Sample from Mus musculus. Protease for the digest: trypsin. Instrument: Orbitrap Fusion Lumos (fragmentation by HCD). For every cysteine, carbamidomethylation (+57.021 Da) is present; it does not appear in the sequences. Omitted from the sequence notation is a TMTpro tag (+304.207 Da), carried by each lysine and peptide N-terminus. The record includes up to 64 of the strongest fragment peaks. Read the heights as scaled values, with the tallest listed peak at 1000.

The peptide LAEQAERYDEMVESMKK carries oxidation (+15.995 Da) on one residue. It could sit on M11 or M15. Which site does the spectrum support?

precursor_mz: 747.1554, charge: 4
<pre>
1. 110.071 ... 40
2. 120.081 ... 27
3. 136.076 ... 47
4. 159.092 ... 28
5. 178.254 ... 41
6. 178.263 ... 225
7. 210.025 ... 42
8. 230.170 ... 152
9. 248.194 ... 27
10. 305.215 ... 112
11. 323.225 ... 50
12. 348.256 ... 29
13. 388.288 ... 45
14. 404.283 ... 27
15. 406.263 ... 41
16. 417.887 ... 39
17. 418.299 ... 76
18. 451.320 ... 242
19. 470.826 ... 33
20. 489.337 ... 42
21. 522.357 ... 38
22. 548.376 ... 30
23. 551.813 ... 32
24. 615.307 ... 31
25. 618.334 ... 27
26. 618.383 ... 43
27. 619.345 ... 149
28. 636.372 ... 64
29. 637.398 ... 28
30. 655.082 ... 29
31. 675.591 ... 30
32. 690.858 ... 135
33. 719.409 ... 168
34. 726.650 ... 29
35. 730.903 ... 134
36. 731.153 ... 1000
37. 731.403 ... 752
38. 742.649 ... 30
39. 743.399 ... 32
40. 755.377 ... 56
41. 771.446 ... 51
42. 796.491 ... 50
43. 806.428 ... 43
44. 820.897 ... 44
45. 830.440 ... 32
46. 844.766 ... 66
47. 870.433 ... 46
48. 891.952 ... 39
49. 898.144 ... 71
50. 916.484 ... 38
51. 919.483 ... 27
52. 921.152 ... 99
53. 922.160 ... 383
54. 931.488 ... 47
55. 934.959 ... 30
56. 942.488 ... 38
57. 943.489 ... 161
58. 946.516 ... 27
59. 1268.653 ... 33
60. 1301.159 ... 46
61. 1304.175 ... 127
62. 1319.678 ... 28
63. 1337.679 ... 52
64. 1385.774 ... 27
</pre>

b11++ at 820.897, b12++ at 870.433 and b13++ at 934.959 can be explained by M15 but not by M11. The site of modification is M15; the peptide is LAEQAERYDEMVESM[Oxidation]KK.

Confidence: 99%
What each peak is:
ion	m/z
prec-CH4SO++++	731.153
prec-CH4SO++++ 13C	731.403
y1+	451.320
b9++	690.858
cleaved tag	305.215
b1+	418.299
b10++	755.377
Imm-Y	136.076
b12++	870.433
b11++	820.897
b3+	618.383
b2+	489.337
y10++	942.488
b7++	551.813
b13++	934.959
prec-H2O++++	742.649
b6+	946.516